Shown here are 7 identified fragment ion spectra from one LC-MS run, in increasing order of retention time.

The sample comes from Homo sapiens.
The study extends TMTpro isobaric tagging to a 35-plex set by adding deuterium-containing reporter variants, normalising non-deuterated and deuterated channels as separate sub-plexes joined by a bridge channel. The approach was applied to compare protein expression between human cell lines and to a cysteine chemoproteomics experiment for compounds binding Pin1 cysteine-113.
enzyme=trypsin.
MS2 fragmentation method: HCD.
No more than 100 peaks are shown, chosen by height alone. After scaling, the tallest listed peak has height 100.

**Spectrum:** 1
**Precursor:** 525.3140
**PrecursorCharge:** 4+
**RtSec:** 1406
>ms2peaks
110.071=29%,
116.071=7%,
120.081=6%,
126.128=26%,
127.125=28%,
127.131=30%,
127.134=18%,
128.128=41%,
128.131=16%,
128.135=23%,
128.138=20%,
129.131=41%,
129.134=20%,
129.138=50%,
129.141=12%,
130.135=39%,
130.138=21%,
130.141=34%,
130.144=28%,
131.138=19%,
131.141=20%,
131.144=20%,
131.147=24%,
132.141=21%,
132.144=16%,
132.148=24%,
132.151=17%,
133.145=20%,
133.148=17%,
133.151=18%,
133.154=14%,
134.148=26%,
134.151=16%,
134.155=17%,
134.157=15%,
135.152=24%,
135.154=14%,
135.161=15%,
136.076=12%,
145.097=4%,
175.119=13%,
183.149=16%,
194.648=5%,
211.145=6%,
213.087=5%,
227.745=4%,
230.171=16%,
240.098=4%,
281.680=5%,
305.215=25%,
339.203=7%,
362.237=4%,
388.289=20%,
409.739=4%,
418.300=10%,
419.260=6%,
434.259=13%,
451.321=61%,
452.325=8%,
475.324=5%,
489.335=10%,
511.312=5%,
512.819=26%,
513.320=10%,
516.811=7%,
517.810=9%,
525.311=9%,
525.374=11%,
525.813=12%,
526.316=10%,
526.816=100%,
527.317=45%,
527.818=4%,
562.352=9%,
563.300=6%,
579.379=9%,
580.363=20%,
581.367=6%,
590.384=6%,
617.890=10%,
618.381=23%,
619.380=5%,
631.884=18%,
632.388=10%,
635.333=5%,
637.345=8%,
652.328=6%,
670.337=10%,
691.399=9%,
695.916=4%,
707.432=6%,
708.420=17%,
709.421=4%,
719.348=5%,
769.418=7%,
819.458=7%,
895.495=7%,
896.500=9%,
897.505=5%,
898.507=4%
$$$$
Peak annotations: 451.321 (y1 +K[TMTpro]); 580.363 (y2 +E); 708.420 (y3 +Q); 434.259 (b1 +[TMTpro]-E); 563.300 (b2 +E); 631.884 (b6^2); 695.916 (b7^2 +Q); 562.352 (y2-H2O); 281.680 (y2-H2O^2); 691.399 (y3-NH3); 819.458 (y4-NH3); 409.739 (y4-H2O^2); 517.810 (b4-H2O^2); 525.311 (parent^4); 339.203 (internal-PLQ); 305.215 (intact tag); 126.128 (reporter); 127.125 (reporter); 127.131 (reporter); 127.134 (reporter); 128.128 (reporter); 128.131 (reporter); 128.135 (reporter); 128.138 (reporter); 129.131 (reporter); 129.134 (reporter); 129.138 (reporter); 129.141 (reporter); 130.135 (reporter); 130.138 (reporter); 130.141 (reporter); 130.144 (reporter); 131.138 (reporter); 131.141 (reporter); 131.144 (reporter); 131.147 (reporter); 132.141 (reporter); 132.144 (reporter); 132.148 (reporter); 132.151 (reporter); 133.145 (reporter); 133.148 (reporter); 133.151 (reporter); 133.154 (reporter); 134.148 (reporter); 134.151 (reporter); 134.155 (reporter); 134.157 (reporter); 135.152 (reporter); 135.154 (reporter); 135.161 (reporter); 452.325 (y1 iso1); 581.367 (y2 iso1); 632.388 (b6^2 iso1); 709.421 (y3 iso1)
Top candidate: [TMTpro]-EEGK[TMTpro]PLQQEK[TMTpro]
Estimated confidence: confident
Lower-ranked matches: none close
Elemental formula: C74[13C]21H159N17[15N]6O28 | Share of listed intensity explained: 66% | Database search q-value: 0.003 | Source protein: Neurofilament medium polypeptide (NEFM, P07197) | Order taken from the database: G3-L6

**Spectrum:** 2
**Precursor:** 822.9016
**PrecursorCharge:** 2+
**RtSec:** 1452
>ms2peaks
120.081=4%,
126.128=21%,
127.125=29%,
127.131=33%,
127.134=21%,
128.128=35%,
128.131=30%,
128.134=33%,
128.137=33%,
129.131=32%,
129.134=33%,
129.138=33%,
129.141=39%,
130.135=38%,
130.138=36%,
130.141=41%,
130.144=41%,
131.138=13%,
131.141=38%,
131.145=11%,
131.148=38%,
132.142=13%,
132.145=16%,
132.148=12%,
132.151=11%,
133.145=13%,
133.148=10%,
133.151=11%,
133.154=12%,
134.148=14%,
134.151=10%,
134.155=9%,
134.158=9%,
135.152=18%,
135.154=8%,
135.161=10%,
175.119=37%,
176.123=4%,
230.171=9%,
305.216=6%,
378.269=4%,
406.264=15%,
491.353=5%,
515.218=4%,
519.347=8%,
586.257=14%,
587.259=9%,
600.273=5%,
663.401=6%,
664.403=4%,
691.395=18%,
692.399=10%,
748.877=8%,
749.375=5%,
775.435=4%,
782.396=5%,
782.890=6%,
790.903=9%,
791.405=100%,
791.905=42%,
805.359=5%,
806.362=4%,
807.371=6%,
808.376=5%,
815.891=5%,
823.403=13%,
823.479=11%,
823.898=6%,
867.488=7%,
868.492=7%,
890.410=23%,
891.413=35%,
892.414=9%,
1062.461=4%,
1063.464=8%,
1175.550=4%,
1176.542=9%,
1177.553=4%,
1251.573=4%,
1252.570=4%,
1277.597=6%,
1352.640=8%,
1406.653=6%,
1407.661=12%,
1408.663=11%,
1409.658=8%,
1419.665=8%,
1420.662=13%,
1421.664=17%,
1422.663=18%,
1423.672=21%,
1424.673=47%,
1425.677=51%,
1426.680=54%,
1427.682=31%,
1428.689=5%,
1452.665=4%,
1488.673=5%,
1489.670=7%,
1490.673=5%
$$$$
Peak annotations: 175.119 (y1 +R); 807.371 (y6); 406.264 (b1 +[TMTpro]-T); 519.347 (b2 +I); 691.395 (b4 +GD); 515.218 (y4-NH3); 890.410 (y7-CH4SO); 1062.461 (y9-CH4SO); 1175.550 (y10-CH4SO); 1452.665 (b10-H2O); 378.269 (a1); 491.353 (a2); 663.401 (a4); 790.903 (parent-CH4SO^2); 120.081 (F immonium); 305.216 (intact tag); 126.128 (reporter); 127.125 (reporter); 127.131 (reporter); 127.134 (reporter); 128.128 (reporter); 128.131 (reporter); 128.134 (reporter); 128.137 (reporter); 129.131 (reporter); 129.134 (reporter); 129.138 (reporter); 129.141 (reporter); 130.135 (reporter); 130.138 (reporter); 130.141 (reporter); 130.144 (reporter); 131.138 (reporter); 131.141 (reporter); 131.145 (reporter); 131.148 (reporter); 132.142 (reporter); 132.145 (reporter); 132.148 (reporter); 132.151 (reporter); 133.145 (reporter); 133.148 (reporter); 133.151 (reporter); 133.154 (reporter); 134.148 (reporter); 134.151 (reporter); 134.155 (reporter); 134.158 (reporter); 135.152 (reporter); 135.154 (reporter); 135.161 (reporter); 176.123 (y1 iso1); 664.403 (a4 iso1); 692.399 (b4 iso1); 808.376 (y6 iso1)
Top candidate: [TMTpro]-TIGDM[Oxidation]FQNQDR
Estimated confidence: confident
Lower-ranked matches: none close
Elemental formula: C62[13C]7H110N18[15N]2O24S | Share of listed intensity explained: 59% | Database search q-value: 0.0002 | Source protein: Peptidyl-prolyl cis-trans isomerase FKBP10 (FKBP10, Q96AY3) | Order taken from the database: G3-D4, F6-D10

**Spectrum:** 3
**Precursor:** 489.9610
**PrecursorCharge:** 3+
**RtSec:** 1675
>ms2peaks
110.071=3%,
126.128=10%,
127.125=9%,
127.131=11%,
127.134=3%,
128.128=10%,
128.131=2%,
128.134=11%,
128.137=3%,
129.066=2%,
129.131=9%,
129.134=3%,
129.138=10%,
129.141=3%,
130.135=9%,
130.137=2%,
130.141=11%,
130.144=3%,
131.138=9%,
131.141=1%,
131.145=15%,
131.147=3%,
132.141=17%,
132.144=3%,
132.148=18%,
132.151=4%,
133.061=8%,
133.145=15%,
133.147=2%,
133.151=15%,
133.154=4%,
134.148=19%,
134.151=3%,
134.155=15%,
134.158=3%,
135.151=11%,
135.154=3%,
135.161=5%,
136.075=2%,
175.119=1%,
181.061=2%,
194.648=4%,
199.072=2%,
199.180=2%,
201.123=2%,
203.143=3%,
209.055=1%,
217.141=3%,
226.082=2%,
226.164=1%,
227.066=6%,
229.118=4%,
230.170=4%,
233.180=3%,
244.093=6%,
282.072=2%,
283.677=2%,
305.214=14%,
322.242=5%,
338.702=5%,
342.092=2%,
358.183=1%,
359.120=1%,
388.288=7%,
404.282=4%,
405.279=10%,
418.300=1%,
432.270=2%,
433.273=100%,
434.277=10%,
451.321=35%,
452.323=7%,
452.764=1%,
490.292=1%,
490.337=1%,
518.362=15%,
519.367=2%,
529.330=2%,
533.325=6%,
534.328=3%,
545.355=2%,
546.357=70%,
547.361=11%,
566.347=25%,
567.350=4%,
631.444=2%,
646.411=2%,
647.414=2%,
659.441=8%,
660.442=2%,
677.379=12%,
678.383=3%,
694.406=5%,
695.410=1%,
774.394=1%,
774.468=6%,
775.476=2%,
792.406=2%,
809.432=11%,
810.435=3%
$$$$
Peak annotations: 451.321 (y1 +K[TMTpro]); 226.164 (y1^2); 566.347 (y2 +D); 283.677 (y2^2); 694.406 (y3 +Q); 809.432 (y4 +D); 433.273 (b1 +[TMTpro]-Q); 546.357 (b2 +I); 659.441 (b3 +I); 774.468 (b4 +D); 677.379 (y3-NH3); 338.702 (y3-H2O^2); 792.406 (y4-NH3); 529.330 (b2-NH3); 405.279 (a1); 518.362 (a2); 631.444 (a3); 201.123 (internal-ID-CO); 229.118 (internal-ID); 244.093 (internal-DQ); 359.120 (internal-DQD); 305.214 (intact tag); 126.128 (reporter); 127.125 (reporter); 127.131 (reporter); 127.134 (reporter); 128.128 (reporter); 128.131 (reporter); 128.134 (reporter); 128.137 (reporter); 129.131 (reporter); 129.134 (reporter); 129.138 (reporter); 129.141 (reporter); 130.135 (reporter); 130.137 (reporter); 130.141 (reporter); 130.144 (reporter); 131.138 (reporter); 131.141 (reporter); 131.145 (reporter); 131.147 (reporter); 132.141 (reporter); 132.144 (reporter); 132.148 (reporter); 132.151 (reporter); 133.145 (reporter); 133.147 (reporter); 133.151 (reporter); 133.154 (reporter); 134.148 (reporter); 134.151 (reporter); 134.155 (reporter); 134.158 (reporter); 135.151 (reporter); 135.154 (reporter); 135.161 (reporter); 434.277 (b1 iso1); 452.323 (y1 iso1); 519.367 (a2 iso1); 547.361 (b2 iso1); 567.350 (y2 iso1); 660.442 (b3 iso1); 678.383 (y3-NH3 iso1); 695.410 (y3 iso1); 775.476 (b4 iso1); 810.435 (y4 iso1)
Top candidate: [TMTpro]-QIIDQDK[TMTpro]
Estimated confidence: confident
Lower-ranked matches: none close
Elemental formula: C52[13C]14H112N12[15N]4O20 | Share of listed intensity explained: 88% | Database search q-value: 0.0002 | Source protein: Tight junction protein 1 (TJP1, Q07157) | Order taken from the database: none

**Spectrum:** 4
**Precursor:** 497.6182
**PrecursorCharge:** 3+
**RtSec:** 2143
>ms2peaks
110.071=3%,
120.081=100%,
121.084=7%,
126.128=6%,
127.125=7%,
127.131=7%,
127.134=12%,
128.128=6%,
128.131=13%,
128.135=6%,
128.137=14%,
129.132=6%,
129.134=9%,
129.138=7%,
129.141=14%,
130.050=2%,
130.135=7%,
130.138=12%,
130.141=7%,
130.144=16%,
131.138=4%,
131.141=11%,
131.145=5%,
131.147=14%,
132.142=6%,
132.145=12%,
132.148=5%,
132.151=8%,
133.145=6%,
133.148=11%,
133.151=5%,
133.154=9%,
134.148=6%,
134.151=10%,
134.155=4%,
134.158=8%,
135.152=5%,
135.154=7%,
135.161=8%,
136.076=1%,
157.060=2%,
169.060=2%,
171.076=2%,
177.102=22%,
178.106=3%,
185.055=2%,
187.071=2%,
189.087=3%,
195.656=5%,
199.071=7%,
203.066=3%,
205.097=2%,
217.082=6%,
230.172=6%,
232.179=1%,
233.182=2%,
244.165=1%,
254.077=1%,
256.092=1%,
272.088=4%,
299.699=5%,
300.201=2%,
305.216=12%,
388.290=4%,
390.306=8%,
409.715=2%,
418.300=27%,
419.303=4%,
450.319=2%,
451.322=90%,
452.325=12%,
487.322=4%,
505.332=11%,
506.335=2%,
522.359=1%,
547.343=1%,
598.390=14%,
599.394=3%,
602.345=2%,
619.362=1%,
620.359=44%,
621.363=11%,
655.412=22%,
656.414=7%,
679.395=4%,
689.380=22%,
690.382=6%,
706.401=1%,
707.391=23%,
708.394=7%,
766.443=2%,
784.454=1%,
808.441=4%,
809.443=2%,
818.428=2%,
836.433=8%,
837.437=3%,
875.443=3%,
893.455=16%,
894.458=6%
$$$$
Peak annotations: 451.322 (y1 +K[TMTpro]); 598.390 (y2 +F); 299.699 (y2^2); 655.412 (y3 +G); 784.454 (y4 +E); 418.300 (b1 +[TMTpro]-I); 505.332 (b2 +S); 620.359 (b3 +D); 707.391 (b4 +S); 836.433 (b5 +E); 893.455 (b6 +G); 766.443 (y4-H2O); 487.322 (b2-H2O); 602.345 (b3-H2O); 689.380 (b4-H2O); 818.428 (b5-H2O); 875.443 (b6-H2O); 390.306 (a1); 679.395 (a4); 808.441 (a5); 169.060 (internal-EG-H2O); 177.102 (internal-GF-CO); 185.055 (internal-SD-H2O); 187.071 (internal-EG); 189.087 (internal-SE-CO); 199.071 (internal-SE-H2O); 203.066 (internal-SD); 205.097 (internal-GF); 217.082 (internal-SE); 120.081 (F immonium); 305.216 (intact tag); 126.128 (reporter); 127.125 (reporter); 127.131 (reporter); 127.134 (reporter); 128.128 (reporter); 128.131 (reporter); 128.135 (reporter); 128.137 (reporter); 129.132 (reporter); 129.134 (reporter); 129.138 (reporter); 129.141 (reporter); 130.135 (reporter); 130.138 (reporter); 130.141 (reporter); 130.144 (reporter); 131.138 (reporter); 131.141 (reporter); 131.145 (reporter); 131.147 (reporter); 132.142 (reporter); 132.145 (reporter); 132.148 (reporter); 132.151 (reporter); 133.145 (reporter); 133.148 (reporter); 133.151 (reporter); 133.154 (reporter); 134.148 (reporter); 134.151 (reporter); 134.155 (reporter); 134.158 (reporter); 135.152 (reporter); 135.154 (reporter); 135.161 (reporter); 121.084 (F immonium iso1); 178.106 (internal-GF-CO iso1); 300.201 (y2^2 iso1); 419.303 (b1 iso1); 452.325 (y1 iso1); 506.335 (b2 iso1); 599.394 (y2 iso1); 621.363 (b3 iso1); 656.414 (y3 iso1); 690.382 (b4-H2O iso1); 708.394 (b4 iso1); 809.443 (a5 iso1); 837.437 (b5 iso1); 894.458 (b6 iso1)
Top candidate: [TMTpro]-ISDSEGFK[TMTpro]
Estimated confidence: confident
Lower-ranked matches: none close
Elemental formula: C54[13C]14H109N11[15N]4O21 | Share of listed intensity explained: 95% | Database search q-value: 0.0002 | Source protein: Splicing factor, proline- and glutamine-rich (SFPQ, P23246) | Order taken from the database: none

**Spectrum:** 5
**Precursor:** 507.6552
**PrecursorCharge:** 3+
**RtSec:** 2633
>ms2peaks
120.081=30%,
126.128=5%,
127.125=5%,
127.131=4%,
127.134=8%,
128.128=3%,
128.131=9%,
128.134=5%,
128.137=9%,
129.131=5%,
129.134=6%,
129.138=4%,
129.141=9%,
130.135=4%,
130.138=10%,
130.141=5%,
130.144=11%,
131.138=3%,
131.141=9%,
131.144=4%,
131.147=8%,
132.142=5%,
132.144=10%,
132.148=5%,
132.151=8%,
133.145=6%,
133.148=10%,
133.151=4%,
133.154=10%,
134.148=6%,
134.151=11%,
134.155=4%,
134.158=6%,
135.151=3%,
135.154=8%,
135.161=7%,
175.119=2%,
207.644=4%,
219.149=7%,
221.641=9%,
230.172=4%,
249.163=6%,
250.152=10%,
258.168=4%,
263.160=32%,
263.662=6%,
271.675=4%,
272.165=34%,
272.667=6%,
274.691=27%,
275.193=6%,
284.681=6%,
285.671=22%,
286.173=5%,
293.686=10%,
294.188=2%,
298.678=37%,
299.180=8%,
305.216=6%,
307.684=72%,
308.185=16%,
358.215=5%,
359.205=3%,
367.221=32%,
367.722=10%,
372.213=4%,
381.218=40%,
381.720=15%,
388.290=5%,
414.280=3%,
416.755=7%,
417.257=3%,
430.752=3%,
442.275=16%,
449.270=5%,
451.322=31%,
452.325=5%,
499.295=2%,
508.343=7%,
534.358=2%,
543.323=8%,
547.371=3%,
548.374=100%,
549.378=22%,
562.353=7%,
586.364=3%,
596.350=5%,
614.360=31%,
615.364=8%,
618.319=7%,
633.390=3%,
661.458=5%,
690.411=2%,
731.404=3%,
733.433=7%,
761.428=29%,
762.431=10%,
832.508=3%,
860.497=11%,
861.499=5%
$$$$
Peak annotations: 451.322 (y1 +K[TMTpro]); 548.374 (y2 +P); 274.691 (y2^2); 661.458 (y3 +I); 442.275 (b1 +[TMTpro]-H); 221.641 (b1^2); 543.323 (b2 +T); 272.165 (b2^2); 614.360 (b3 +A); 307.684 (b3^2); 761.428 (b4 +F); 381.218 (b4^2); 860.497 (b5 +V); 430.752 (b5^2); 263.160 (b2-H2O^2); 596.350 (b3-H2O); 298.678 (b3-H2O^2); 372.213 (b4-H2O^2); 414.280 (a1); 586.364 (a3); 733.433 (a4); 832.508 (a5); 120.081 (F immonium); 305.216 (intact tag); 126.128 (reporter); 127.125 (reporter); 127.131 (reporter); 127.134 (reporter); 128.128 (reporter); 128.131 (reporter); 128.134 (reporter); 128.137 (reporter); 129.131 (reporter); 129.134 (reporter); 129.138 (reporter); 129.141 (reporter); 130.135 (reporter); 130.138 (reporter); 130.141 (reporter); 130.144 (reporter); 131.138 (reporter); 131.141 (reporter); 131.144 (reporter); 131.147 (reporter); 132.142 (reporter); 132.144 (reporter); 132.148 (reporter); 132.151 (reporter); 133.145 (reporter); 133.148 (reporter); 133.151 (reporter); 133.154 (reporter); 134.148 (reporter); 134.151 (reporter); 134.155 (reporter); 134.158 (reporter); 135.151 (reporter); 135.154 (reporter); 135.161 (reporter); 263.662 (b2-H2O^2 iso1); 272.667 (b2^2 iso1); 275.193 (y2^2 iso1); 299.180 (b3-H2O^2 iso1); 308.185 (b3^2 iso1); 381.720 (b4^2 iso1); 452.325 (y1 iso1); 549.378 (y2 iso1); 615.364 (b3 iso1); 762.431 (b4 iso1); 861.499 (b5 iso1)
Top candidate: [TMTpro]-HTAFVIPK[TMTpro]
Estimated confidence: confident
Lower-ranked matches: none close
Elemental formula: C60[13C]14H119N13[15N]4O16 | Share of listed intensity explained: 82% | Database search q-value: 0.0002 | Source protein: Small ribosomal subunit protein uS9m (MRPS9, P82933) | Order taken from the database: none

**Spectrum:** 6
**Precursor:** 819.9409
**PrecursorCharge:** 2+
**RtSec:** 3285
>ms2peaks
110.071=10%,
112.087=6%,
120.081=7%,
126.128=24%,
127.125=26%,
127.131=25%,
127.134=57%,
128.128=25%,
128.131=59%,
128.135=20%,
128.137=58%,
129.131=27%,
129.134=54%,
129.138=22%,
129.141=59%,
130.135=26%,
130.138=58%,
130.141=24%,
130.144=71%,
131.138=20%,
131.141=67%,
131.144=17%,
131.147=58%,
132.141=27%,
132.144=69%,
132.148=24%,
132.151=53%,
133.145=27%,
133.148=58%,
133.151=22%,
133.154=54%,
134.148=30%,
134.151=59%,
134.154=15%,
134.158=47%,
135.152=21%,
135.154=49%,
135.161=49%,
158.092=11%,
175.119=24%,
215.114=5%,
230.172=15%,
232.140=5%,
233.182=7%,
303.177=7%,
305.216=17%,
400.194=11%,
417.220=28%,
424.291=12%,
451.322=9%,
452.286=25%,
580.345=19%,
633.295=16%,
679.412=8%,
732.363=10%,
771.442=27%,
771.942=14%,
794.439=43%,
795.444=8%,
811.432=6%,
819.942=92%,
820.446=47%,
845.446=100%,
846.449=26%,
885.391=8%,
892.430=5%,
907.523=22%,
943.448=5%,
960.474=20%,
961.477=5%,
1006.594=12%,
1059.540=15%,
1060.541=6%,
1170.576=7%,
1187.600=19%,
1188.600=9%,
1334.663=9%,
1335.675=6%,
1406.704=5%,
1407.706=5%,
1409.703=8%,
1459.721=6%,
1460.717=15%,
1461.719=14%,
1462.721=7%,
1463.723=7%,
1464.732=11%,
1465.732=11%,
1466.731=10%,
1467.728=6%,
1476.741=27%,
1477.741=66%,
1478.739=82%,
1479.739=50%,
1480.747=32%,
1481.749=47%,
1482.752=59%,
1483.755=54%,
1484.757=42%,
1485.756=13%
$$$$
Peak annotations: 175.119 (y1 +R); 232.140 (y2 +G); 303.177 (y3 +A); 417.220 (y4 +N); 633.295 (y6 +SE); 732.363 (y7 +V); 845.446 (y8 +L); 960.474 (y9 +D); 1059.540 (y10 +V); 1187.600 (y11 +Q); 452.286 (b1 +[TMTpro]-F); 580.345 (b2 +Q); 679.412 (b3 +V); 794.439 (b4 +D); 907.523 (b5 +L); 1006.594 (b6 +V); 158.092 (y1-NH3); 215.114 (y2-NH3); 400.194 (y4-NH3); 943.448 (y9-NH3); 1170.576 (y11-NH3); 424.291 (a1); 811.432 (parent-NH3^2); 819.942 (parent^2); 112.087 (R-NH3 immonium); 120.081 (F immonium); 305.216 (intact tag); 126.128 (reporter); 127.125 (reporter); 127.131 (reporter); 127.134 (reporter); 128.128 (reporter); 128.131 (reporter); 128.135 (reporter); 128.137 (reporter); 129.131 (reporter); 129.134 (reporter); 129.138 (reporter); 129.141 (reporter); 130.135 (reporter); 130.138 (reporter); 130.141 (reporter); 130.144 (reporter); 131.138 (reporter); 131.141 (reporter); 131.144 (reporter); 131.147 (reporter); 132.141 (reporter); 132.144 (reporter); 132.148 (reporter); 132.151 (reporter); 133.145 (reporter); 133.148 (reporter); 133.151 (reporter); 133.154 (reporter); 134.148 (reporter); 134.151 (reporter); 134.154 (reporter); 134.158 (reporter); 135.152 (reporter); 135.154 (reporter); 135.161 (reporter); 795.444 (b4 iso1); 820.446 (parent^2 iso1); 846.449 (y8 iso1); 961.477 (y9 iso1); 1060.541 (y10 iso1); 1188.600 (y11 iso1)
Top candidate: [TMTpro]-FQVDLVSENAGR
Estimated confidence: confident
Lower-ranked matches: none close
Elemental formula: C65[13C]7H116N18[15N]2O23 | Share of listed intensity explained: 75% | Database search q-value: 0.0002 | Source protein: Solute carrier family 12 member 2 (SLC12A2, P55011) | Order taken from the database: S7-E8

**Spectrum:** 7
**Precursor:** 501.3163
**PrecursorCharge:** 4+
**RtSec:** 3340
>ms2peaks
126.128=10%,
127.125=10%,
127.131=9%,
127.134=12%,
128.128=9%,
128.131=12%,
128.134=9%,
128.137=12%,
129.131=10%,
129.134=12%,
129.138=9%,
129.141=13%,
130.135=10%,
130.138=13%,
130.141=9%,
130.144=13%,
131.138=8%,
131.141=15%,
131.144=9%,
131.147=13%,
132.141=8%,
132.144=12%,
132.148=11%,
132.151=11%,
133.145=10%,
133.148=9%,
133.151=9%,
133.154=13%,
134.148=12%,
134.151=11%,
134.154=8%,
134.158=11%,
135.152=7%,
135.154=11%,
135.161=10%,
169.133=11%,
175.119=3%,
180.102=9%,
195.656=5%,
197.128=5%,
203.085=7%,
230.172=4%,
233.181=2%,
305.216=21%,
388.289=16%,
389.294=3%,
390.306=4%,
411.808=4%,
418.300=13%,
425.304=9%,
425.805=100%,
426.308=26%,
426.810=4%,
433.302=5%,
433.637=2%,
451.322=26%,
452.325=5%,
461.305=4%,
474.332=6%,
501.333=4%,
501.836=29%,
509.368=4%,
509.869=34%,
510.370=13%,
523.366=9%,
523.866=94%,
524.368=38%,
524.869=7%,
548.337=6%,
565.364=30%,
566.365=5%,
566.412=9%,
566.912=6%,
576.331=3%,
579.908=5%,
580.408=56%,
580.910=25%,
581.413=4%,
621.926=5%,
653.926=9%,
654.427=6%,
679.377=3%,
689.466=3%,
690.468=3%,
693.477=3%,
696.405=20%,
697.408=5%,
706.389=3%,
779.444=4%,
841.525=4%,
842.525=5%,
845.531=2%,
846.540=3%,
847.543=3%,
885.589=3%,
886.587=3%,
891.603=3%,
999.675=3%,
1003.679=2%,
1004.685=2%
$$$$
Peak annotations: 451.322 (y1 +K[TMTpro]); 565.364 (y2 +N); 696.405 (y3 +M); 418.300 (b1 +[TMTpro]-I); 425.805 (b2^2 +K[TMTpro]); 474.332 (b3^2 +P); 523.866 (b4^2 +V); 580.408 (b5^2 +L); 653.926 (b6^2 +M[Oxidation]); 548.337 (y2-NH3); 679.377 (y3-NH3); 779.444 (y4-CH4SO); 390.306 (a1); 169.133 (internal-PV-CO); 197.128 (internal-PV); 305.216 (intact tag); 126.128 (reporter); 127.125 (reporter); 127.131 (reporter); 127.134 (reporter); 128.128 (reporter); 128.131 (reporter); 128.134 (reporter); 128.137 (reporter); 129.131 (reporter); 129.134 (reporter); 129.138 (reporter); 129.141 (reporter); 130.135 (reporter); 130.138 (reporter); 130.141 (reporter); 130.144 (reporter); 131.138 (reporter); 131.141 (reporter); 131.144 (reporter); 131.147 (reporter); 132.141 (reporter); 132.144 (reporter); 132.148 (reporter); 132.151 (reporter); 133.145 (reporter); 133.148 (reporter); 133.151 (reporter); 133.154 (reporter); 134.148 (reporter); 134.151 (reporter); 134.154 (reporter); 134.158 (reporter); 135.152 (reporter); 135.154 (reporter); 135.161 (reporter); 426.308 (b2^2 iso1); 426.810 (b2^2 iso2); 452.325 (y1 iso1); 524.368 (b4^2 iso1); 524.869 (b4^2 iso2); 566.365 (y2 iso1); 580.910 (b5^2 iso1); 581.413 (b5^2 iso2); 654.427 (b6^2 iso1); 697.408 (y3 iso1)
Top candidate: [TMTpro]-IK[TMTpro]PVLM[Oxidation]MNK[TMTpro]
Estimated confidence: confident
Lower-ranked matches: none close
Elemental formula: C72[13C]21H163N15[15N]6O21S2 | Share of listed intensity explained: 79% | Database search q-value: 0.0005 | Source protein: Elongation factor 2 (EEF2, P13639) | Order taken from the database: none